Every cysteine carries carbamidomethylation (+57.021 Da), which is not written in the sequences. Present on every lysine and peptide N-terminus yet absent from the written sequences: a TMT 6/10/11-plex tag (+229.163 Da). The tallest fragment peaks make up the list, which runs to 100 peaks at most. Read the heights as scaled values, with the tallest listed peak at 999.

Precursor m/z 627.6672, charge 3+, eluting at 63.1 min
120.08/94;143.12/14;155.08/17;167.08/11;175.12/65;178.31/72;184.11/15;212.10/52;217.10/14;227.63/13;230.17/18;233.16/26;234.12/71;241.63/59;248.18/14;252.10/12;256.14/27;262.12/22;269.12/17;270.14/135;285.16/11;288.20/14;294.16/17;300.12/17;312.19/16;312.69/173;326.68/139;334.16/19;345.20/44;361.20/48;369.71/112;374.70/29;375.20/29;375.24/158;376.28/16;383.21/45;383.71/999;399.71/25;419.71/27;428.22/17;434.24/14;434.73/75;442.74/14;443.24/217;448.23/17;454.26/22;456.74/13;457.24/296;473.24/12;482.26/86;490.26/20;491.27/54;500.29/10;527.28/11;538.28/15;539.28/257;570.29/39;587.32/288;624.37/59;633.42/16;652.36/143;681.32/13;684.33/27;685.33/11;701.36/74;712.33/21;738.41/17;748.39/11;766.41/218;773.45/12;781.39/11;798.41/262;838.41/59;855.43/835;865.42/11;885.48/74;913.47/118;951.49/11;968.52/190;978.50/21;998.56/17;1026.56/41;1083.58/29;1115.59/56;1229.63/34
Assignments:
immonium F 120.08
internal GP 155.08
y1 175.12
internal PN-CO 184.11
internal PN 212.10
intact tag 230.17
internal NF-CO 234.12
b2++ 241.63
internal NF 262.12
internal GPN 269.12
b3++ 270.14
y5-H2O++ 285.16
y2 288.20
y5++ 294.16
internal PDS 300.12
b4++ 326.68
b1 345.20
b5-H2O++ 374.70
internal INF 375.20
y3 375.24
b5++ 383.71
y7++ 399.71
y8-NH3++ 419.71
y8++ 428.22
b6-H2O++ 448.23
a2 454.26
b6++ 457.24
y4-NH3 473.24
b2 482.26
y4 490.26
b3 539.28
y5-NH3 570.29
y5 587.32
a4 624.37
b4 652.36
y6-NH3 684.33
y6 701.36
a5 738.41
b5-H2O 748.39
b5 766.41
y7-NH3 781.39
y7 798.41
y8-NH3 838.41
y8 855.43
a6 885.48
b6 913.47
y9-NH3 951.49
y9 968.52
a7 998.56
b7 1026.56
b8 1083.58
y10 1115.59
y11 1229.63
Likeliest peptide: DHGINFIGPNPDSIR
How sure: confident, 99%
PTMs: only the fixed ones; Calculated mass: 1879.9743 Da; Precursor error: +2.9 ppm; Intensity explained: 82%; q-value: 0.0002; Measured neutral mass: 1879.980 Da

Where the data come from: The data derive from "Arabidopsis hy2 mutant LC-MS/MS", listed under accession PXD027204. Sample organism: Arabidopsis thaliana. Conditions of this sample: strain: Col-4; material: seedlings; genotype: wild type; medium: half-strength Murashige and Skoog, 1% sucrose, agar; fraction: 5. Cleaved with trypsin. Fragment spectra were generated by HCD and measured on Orbitrap Fusion Lumos.